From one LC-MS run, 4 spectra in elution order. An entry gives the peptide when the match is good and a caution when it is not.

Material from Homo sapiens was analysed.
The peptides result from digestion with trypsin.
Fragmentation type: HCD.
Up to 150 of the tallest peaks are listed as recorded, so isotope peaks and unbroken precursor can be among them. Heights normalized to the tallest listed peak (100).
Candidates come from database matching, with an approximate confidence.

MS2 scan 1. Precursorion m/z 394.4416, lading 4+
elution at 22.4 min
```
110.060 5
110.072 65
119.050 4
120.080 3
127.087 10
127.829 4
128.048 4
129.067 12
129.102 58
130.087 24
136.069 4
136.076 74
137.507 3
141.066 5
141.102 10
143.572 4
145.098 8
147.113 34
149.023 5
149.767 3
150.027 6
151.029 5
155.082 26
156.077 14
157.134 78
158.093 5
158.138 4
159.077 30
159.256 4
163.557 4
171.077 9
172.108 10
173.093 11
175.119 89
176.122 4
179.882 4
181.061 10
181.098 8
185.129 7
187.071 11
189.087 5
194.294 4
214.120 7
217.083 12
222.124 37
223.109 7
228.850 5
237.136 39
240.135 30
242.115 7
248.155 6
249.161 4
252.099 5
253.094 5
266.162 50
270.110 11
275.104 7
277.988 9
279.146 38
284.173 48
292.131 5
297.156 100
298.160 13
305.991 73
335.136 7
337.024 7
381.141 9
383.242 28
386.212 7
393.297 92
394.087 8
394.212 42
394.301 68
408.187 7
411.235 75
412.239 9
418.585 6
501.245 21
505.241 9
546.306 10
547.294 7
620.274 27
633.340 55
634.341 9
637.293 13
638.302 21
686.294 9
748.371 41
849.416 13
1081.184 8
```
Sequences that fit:
  EKGPQN[Deamidated]ATDSYVHK 0.55
  EKGPQ[Deamidated]NATDSYVHK 0.45
Labelled peaks for the first candidate:
- 147.113: y1
- 284.173: y2
- 383.242: y3
- 546.306: y4
- 633.340: y5
- 748.371: y6
- 849.416: y7
- 129.102: y1-H2O
- 130.087: y1-NH3
- 266.162: y2-H2O
- 240.135: b2-H2O
- 297.156: b3-H2O
- 637.293: b6-H2O
- 411.235: internal KGPQ
- 110.072: Imm-H
- 136.076: Imm-Y
- 298.160: b3-H2O 13C
- 412.239: internal KGPQ 13C
- 634.341: y5 13C

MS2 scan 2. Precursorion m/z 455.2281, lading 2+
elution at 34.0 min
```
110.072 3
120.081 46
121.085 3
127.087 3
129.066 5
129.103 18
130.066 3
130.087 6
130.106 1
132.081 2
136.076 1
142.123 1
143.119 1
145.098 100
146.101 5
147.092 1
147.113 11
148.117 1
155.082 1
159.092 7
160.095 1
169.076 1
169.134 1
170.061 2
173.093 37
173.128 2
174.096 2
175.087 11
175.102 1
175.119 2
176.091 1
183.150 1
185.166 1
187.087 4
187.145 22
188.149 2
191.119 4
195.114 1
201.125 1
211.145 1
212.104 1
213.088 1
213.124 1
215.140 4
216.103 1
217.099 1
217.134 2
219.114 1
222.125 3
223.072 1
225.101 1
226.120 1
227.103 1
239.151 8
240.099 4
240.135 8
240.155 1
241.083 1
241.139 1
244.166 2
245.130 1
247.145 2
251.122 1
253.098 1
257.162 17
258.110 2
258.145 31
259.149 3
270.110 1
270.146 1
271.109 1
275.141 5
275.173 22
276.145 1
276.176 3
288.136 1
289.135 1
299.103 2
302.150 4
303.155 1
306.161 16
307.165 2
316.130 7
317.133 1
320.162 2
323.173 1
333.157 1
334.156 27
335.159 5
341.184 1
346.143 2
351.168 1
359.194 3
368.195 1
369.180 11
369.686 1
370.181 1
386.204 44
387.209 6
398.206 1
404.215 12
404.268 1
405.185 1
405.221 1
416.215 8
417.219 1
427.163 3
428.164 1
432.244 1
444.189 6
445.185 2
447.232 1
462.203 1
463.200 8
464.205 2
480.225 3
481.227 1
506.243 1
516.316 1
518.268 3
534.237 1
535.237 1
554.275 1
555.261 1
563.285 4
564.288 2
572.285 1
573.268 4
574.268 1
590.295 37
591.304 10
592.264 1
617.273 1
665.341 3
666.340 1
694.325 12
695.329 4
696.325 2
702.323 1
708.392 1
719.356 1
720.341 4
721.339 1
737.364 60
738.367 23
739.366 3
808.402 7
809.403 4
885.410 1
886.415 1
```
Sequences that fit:
  TAFWEQK 0.99
Calculated monoisotopic mass: 908.4392 Da | Precursor mass error: +2.7 ppm | Order not fixed by the main ion series: none
Labelled peaks:
- 147.113: y1
- 275.173: y2
- 404.215: y3
- 590.295: y4
- 737.364: y5
- 808.402: y6
- 173.093: b2
- 320.162: b3
- 506.243: b4
- 129.103: y1-H2O
- 130.087: y1-NH3
- 257.162: y2-H2O
- 258.145: y2-NH3
- 386.204: y3-H2O
- 572.285: y4-H2O
- 573.268: y4-NH3
- 719.356: y5-H2O
- 720.341: y5-NH3
- 155.082: b2-H2O
- 302.150: b3-H2O
- 617.273: b5-H2O
- 145.098: a2
- 191.119: internal AF-CO
- 219.114: internal AF
- 240.099: internal EQ-H2O
- 258.110: internal EQ
- 288.136: internal WE-CO
- 306.161: internal FW-CO
- 316.130: internal WE
- 334.156: internal FW
- 444.189: internal WEQ
- 445.185: internal FWE-H2O
- 463.200: internal FWE
- 534.237: internal AFWE
- 120.081: Imm-F
- 159.092: Imm-W
- 121.085: Imm-F 13C
- 130.106: y1-H2O 13C
- 146.101: a2 13C
- 148.117: y1 13C
- 160.095: Imm-W 13C
- 174.096: b2 13C
- 175.102: b2 13C2
- 259.149: y2-NH3 13C
- 276.176: y2 13C
- 303.155: b3-H2O 13C
- 307.165: internal FW-CO 13C
- 317.133: internal WE 13C
- 335.159: internal FW 13C
- 387.209: y3-H2O 13C
- 405.221: y3 13C
- 464.205: internal FWE 13C
- 535.237: internal AFWE 13C
- 574.268: y4-NH3 13C
- 591.304: y4 13C
- 721.339: y5-NH3 13C
- 738.367: y5 13C
- 739.366: y5 13C2
- 809.403: y6 13C

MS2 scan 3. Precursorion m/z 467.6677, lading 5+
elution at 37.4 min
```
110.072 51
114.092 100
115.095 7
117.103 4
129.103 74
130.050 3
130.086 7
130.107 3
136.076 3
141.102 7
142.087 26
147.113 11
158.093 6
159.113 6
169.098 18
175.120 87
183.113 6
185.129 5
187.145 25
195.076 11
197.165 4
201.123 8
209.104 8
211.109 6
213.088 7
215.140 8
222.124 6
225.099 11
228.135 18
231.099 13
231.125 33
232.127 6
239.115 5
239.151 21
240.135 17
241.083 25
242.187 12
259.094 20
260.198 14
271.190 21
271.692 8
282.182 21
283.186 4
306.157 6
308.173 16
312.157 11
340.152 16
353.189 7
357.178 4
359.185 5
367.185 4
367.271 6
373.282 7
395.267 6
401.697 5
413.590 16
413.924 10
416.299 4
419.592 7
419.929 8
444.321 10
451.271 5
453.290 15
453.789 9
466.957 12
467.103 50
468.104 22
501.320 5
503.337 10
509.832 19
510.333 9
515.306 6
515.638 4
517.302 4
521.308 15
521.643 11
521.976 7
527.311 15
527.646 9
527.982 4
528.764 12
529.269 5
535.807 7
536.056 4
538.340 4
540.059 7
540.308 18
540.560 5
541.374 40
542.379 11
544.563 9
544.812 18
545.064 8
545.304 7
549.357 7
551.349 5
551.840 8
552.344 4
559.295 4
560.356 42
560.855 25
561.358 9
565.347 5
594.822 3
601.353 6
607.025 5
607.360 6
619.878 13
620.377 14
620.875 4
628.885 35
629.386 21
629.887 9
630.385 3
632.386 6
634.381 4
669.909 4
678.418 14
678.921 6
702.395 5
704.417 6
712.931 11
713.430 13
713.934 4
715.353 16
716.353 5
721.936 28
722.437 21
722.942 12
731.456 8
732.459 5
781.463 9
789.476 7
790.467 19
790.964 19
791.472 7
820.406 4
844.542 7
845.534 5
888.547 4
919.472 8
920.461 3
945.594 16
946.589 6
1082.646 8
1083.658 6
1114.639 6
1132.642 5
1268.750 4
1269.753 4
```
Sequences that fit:
  [Acetyl]-VEEVQKHSVHTLVFRSLKR 0.99
Calculated monoisotopic mass: 2333.2968 Da | Precursor mass error: +2.3 ppm | Order not fixed by the main ion series: E2-K6, V13-F14, L17-K18
Labelled peaks:
- 175.120: y1
- 416.299: y3
- 503.337: y4
- 453.290: y7++
- 509.832: y8++
- 560.356: y9++
- 628.885: y10++
- 419.592: y10+++
- 678.418: y11++
- 721.936: y12++
- 790.467: y13++
- 527.311: y13+++
- 142.087: b1
- 559.295: b14+++
- 158.093: y1-NH3
- 789.476: y6-NH3
- 888.547: y7-NH3
- 501.320: y8-NH3++
- 551.349: y9-H2O++
- 551.840: y9-NH3++
- 619.878: y10-H2O++
- 620.377: y10-NH3++
- 669.909: y11-NH3++
- 712.931: y12-H2O++
- 713.430: y12-NH3++
- 781.463: y13-H2O++
- 114.092: a1
- 183.113: internal SL-H2O
- 187.145: internal TL-CO
- 201.123: internal SL
- 215.140: internal TL
- 225.099: internal HS
- 228.135: internal VQ
- 231.099: internal EE-CO
- 239.115: internal HT
- 241.083: internal EE-H2O
- 242.187: internal LK
- 259.094: internal EE
- 357.178: internal EVQ
- 451.271: internal VHTL
- 110.072: Imm-H
- 115.095: a1 13C
- 419.929: y10+++ 13C
- 453.789: y7++ 13C
- 510.333: y8++ 13C
- 527.646: y13+++ 13C
- 527.982: y13+++ 13C2
- 552.344: y9-NH3++ 13C
- 560.855: y9++ 13C
- 561.358: y9++ 13C2
- 620.875: y10-NH3++ 13C
- 629.386: y10++ 13C
- 629.887: y10++ 13C2
- 630.385: y10++ 13C3
- 678.921: y11++ 13C
- 713.934: y12-NH3++ 13C
- 722.437: y12++ 13C
- 722.942: y12++ 13C2
- 790.964: y13++ 13C
- 791.472: y13++ 13C2

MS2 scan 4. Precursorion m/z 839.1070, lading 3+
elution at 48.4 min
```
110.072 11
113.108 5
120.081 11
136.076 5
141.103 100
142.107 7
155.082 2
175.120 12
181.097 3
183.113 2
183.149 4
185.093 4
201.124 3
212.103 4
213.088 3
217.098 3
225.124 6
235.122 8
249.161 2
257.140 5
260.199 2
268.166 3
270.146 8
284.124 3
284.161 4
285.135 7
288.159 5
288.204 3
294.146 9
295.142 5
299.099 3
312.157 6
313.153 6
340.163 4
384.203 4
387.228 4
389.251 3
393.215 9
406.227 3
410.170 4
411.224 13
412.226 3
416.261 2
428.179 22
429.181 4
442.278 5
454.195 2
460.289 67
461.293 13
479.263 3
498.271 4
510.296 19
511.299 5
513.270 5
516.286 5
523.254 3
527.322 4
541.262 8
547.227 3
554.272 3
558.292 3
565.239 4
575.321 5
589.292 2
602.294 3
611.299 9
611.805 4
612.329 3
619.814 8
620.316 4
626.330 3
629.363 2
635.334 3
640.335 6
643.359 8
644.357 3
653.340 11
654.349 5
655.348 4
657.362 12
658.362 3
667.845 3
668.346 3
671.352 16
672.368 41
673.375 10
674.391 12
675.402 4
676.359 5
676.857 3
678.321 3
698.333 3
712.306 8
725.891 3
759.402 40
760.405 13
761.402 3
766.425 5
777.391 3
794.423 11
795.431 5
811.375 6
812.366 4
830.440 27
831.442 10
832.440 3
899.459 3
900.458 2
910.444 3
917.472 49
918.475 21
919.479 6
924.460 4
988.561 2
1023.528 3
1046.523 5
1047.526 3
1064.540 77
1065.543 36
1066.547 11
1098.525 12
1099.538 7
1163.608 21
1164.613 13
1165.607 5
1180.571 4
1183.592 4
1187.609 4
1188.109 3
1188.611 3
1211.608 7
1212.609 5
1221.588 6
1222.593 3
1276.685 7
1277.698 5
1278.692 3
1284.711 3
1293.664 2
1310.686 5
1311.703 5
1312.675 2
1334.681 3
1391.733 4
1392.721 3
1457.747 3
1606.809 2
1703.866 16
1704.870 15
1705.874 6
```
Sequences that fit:
  [Acetyl]-VTSVVFHPSQDLVFSASPDATIR 0.90
Calculated monoisotopic mass: 2514.2755 Da | Precursor mass error: +9.4 ppm | Order not fixed by the main ion series: T2-H7, S9-Q10
Labelled peaks:
- 175.120: y1
- 288.204: y2
- 389.251: y3
- 460.289: y4
- 575.321: y5
- 288.159: y5++
- 672.368: y6
- 759.402: y7
- 830.440: y8
- 917.472: y9
- 1064.540: y10
- 1163.608: y11
- 1276.685: y12
- 1391.733: y13
- 1606.809: y15
- 1703.866: y16
- 1187.609: y22++
- 442.278: y4-H2O
- 558.292: y5-NH3
- 899.459: y9-H2O
- 1046.523: y10-H2O
- 225.124: b2-H2O
- 312.157: b3-H2O
- 411.224: b4-H2O
- 510.296: b5-H2O
- 657.362: b6-H2O
- 794.423: b7-H2O
- 1221.588: b11-H2O
- 611.299: b11-H2O++
- 1334.681: b12-H2O
- 667.845: b12-H2O++
- 185.093: internal PS
- 213.088: internal PD
- 235.122: internal HP
- 257.140: internal FH-CO
- 284.124: internal PDA
- 285.135: internal FH
- 295.142: internal PSQ-H2O
- 313.153: internal PSQ
- 384.203: internal VFH
- 387.228: internal TSVV
- 428.179: internal PSQD
- 541.262: internal PSQDL
- 640.335: internal PSQDLV
- 110.072: Imm-H
- 120.081: Imm-F
- 412.226: b4-H2O 13C
- 429.181: internal PSQD 13C
- 461.293: y4 13C
- 511.299: b5-H2O 13C
- 611.805: b11-H2O++ 13C
- 658.362: b6-H2O 13C
- 668.346: b12-H2O++ 13C
- 673.375: y6 13C
- 760.405: y7 13C
- 761.402: y7 13C2
- 795.431: b7-H2O 13C
- 831.442: y8 13C
- 832.440: y8 13C2
- 900.458: y9-H2O 13C
- 918.475: y9 13C
- 919.479: y9 13C2
- 1047.526: y10-H2O 13C
- 1065.543: y10 13C
- 1066.547: y10 13C2
- 1164.613: y11 13C
- 1165.607: y11 13C2
- 1188.109: y22++ 13C
- 1188.611: y22++ 13C2
- 1222.593: b11-H2O 13C
- 1277.698: y12 13C
- 1278.692: y12 13C2
- 1704.870: y16 13C
- 1705.874: y16 13C2